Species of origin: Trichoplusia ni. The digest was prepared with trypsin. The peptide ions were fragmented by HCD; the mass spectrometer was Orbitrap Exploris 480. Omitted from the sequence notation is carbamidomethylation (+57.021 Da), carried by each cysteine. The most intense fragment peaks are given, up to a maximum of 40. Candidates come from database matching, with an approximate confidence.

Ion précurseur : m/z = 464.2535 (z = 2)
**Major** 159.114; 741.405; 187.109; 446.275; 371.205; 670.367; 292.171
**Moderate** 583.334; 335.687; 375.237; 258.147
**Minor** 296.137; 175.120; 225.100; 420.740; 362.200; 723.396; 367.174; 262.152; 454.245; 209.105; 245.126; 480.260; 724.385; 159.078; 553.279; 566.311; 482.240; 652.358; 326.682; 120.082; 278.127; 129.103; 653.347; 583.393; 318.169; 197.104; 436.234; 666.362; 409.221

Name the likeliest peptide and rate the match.
SVASHAISR 99%

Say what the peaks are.
159.078 -> int(AS), 159.114 -> a(2), 175.120 -> y(1), 187.109 -> b(2), 197.104 -> int(SH-CO), 209.105 -> int(HA), 225.100 -> int(SH), 245.126 -> y(2)-NH3, 258.147 -> b(3), 262.152 -> y(2), 278.127 -> int(ASH-H2O), 292.171 -> y(5)++, 296.137 -> int(ASH), 326.682 -> y(6)-H2O++, 335.687 -> y(6)++, 362.200 -> y(7)-H2O++, 367.174 -> int(ASHA), 371.205 -> y(7)++, 375.237 -> y(3), 409.221 -> int(SHAI), 420.740 -> y(8)++, 446.275 -> y(4), 454.245 -> a(5), 482.240 -> b(5), 553.279 -> b(6), 566.311 -> y(5)-NH3, 583.334 -> y(5), 652.358 -> y(6)-H2O, 653.347 -> y(6)-NH3, 666.362 -> b(7), 670.367 -> y(6), 723.396 -> y(7)-H2O, 724.385 -> y(7)-NH3, 741.405 -> y(7)

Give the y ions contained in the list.
y1, y2, y3, y4, y5, y6, y7 and y8.

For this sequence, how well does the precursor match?
The mass error is -1.0 ppm, as the calculated m/z is 464.2540.

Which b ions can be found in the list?
b2, b3, b5, b6 and b7.